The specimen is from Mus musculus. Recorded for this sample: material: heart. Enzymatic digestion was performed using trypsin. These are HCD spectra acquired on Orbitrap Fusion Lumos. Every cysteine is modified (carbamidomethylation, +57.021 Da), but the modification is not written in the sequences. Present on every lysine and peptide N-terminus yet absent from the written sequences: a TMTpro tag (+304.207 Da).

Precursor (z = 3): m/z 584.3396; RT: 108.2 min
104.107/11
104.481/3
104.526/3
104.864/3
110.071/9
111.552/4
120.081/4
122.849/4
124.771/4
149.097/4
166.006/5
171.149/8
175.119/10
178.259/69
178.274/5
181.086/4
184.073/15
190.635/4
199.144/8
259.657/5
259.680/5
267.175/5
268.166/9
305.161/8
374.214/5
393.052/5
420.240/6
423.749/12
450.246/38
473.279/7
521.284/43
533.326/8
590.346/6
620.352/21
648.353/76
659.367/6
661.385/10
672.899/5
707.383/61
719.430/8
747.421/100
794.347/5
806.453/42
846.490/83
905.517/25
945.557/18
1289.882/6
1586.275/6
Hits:
* DLDVVVVSVAGAFR [99%]
Modifications: only the fixed ones; Molecular formula: C73[13C]7H132N18[15N]2O23; Error: +1.1 ppm; Share of listed intensity explained: 70%; Backbone bonds with an ion: 11 of 13; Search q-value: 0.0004; Protein match: Atlastin-3 (Atl3, Q91YH5); Location: 57-70; Organism: Mus musculus; Stretches of unproven order: G11-F13
Peak identities:
104.107/11 <none>
104.481/3 <none>
104.526/3 <none>
104.864/3 <none>
110.071/9 <none>
111.552/4 <none>
120.081/4 <Imm-F>
122.849/4 <none>
124.771/4 <none>
149.097/4 <none>
166.006/5 <none>
171.149/8 <VV-CO internal>
175.119/10 <y1>
178.259/69 <none>
178.274/5 <none>
181.086/4 <none>
184.073/15 <none>
190.635/4 <none>
199.144/8 <VV internal>
259.657/5 <none>
259.680/5 <none>
267.175/5 <none>
268.166/9 <none>
305.161/8 <y2-NH3>
374.214/5 <none>
393.052/5 <none>
420.240/6 <b1>
423.749/12 <none>
450.246/38 <y4>
473.279/7 <none>
521.284/43 <y5>
533.326/8 <b2>
590.346/6 <none>
620.352/21 <y6>
648.353/76 <b3>
659.367/6 <none>
661.385/10 <none>
672.899/5 <none>
707.383/61 <y7>
719.430/8 <a4>
747.421/100 <b4>
794.347/5 <none>
806.453/42 <y8>
846.490/83 <b5>
905.517/25 <y9>
945.557/18 <b6>
1289.882/6 <none>
1586.275/6 <none>